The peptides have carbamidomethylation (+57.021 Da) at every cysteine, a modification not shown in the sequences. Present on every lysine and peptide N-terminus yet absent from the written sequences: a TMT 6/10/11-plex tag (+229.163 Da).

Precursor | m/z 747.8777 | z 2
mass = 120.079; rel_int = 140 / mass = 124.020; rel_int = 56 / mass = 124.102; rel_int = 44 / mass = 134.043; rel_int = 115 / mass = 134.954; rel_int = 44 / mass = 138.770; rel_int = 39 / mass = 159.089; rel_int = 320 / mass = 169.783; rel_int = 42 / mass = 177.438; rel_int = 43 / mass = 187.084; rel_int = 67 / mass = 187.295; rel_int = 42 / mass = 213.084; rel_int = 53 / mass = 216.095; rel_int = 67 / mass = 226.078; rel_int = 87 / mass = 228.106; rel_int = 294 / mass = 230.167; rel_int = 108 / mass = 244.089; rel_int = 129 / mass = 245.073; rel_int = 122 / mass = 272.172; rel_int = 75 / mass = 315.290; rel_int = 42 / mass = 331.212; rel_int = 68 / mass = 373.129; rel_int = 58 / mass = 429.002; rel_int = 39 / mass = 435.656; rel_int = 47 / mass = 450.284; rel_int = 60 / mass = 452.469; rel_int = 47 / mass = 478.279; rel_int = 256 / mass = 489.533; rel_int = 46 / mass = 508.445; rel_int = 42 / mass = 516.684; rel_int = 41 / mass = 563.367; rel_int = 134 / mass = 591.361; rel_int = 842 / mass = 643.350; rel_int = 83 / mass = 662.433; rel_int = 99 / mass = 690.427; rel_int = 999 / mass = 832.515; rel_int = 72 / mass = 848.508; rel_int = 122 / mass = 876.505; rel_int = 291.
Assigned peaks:
- 134.043: y(1) +D
- 331.212: b(1) +T
- 478.279: b(2) +F
- 591.361: b(3) +L
- 690.427: b(4) +V
- 876.505: b(5) +W
- 245.073: y(2)-H2O
- 450.284: a(2)
- 563.367: a(3)
- 662.433: a(4)
- 848.508: a(5)
- 216.095: int NE-CO
- 226.078: int NE-H2O
- 244.089: int NE
- 373.129: int NEE
- 120.079: imm. F
- 159.089: imm. W
- 230.167: tag ion
Likeliest peptide: TFLVWINEED (very high, 99%)
Mods: only the fixed ones
Chemical formula: C67[13C]4H104N13[15N]O21
Mass error: -13.1 ppm
Share of listed intensity explained: 76%
Bonds covered: 6 of 9
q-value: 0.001
Precursor neutral mass: 1493.741 Da
Order not shown by the fragments: I6-E9

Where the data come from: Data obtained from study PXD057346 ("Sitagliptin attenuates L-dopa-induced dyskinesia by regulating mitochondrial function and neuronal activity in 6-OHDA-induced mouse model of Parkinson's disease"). The biological material was derived from Mus musculus. Recorded for this sample: run type: fraction series; material: striatum; mixed conditions: vehicle + L-dopa and sitagliptin + L-dopa; fraction: fraction 09. The protease here was trypsin. MS2 spectra: HCD, acquired on Orbitrap Exploris 240.